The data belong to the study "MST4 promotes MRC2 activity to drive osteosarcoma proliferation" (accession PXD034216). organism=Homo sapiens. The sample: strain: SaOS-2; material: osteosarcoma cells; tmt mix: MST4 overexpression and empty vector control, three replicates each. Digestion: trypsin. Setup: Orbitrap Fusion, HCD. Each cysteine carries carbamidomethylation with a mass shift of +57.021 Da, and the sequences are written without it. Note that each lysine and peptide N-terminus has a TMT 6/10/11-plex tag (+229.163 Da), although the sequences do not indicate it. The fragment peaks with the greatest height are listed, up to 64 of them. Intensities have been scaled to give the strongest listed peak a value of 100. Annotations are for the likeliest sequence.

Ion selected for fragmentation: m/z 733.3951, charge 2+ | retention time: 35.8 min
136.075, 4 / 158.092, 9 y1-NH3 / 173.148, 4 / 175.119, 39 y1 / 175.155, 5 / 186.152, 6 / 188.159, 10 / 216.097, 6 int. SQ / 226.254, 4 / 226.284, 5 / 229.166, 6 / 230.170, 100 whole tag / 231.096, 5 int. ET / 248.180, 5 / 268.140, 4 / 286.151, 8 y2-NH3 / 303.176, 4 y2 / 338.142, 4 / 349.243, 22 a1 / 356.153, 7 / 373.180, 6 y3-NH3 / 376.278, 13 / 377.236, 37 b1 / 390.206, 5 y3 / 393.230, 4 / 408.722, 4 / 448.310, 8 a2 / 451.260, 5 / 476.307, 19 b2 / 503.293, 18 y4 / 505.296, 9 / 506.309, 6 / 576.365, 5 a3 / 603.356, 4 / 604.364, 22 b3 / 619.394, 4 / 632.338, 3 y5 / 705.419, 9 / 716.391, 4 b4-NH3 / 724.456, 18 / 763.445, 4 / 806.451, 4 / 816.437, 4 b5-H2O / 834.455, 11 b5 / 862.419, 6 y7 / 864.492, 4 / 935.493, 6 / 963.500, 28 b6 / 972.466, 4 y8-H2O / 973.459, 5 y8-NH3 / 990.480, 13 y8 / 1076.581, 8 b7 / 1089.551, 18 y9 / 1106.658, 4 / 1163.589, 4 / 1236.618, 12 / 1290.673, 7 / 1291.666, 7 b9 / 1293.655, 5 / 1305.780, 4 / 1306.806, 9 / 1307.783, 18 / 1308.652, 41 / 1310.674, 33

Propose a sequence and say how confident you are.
{"FVQETELSQR": "near certain, 98%"}

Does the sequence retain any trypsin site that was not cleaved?
None.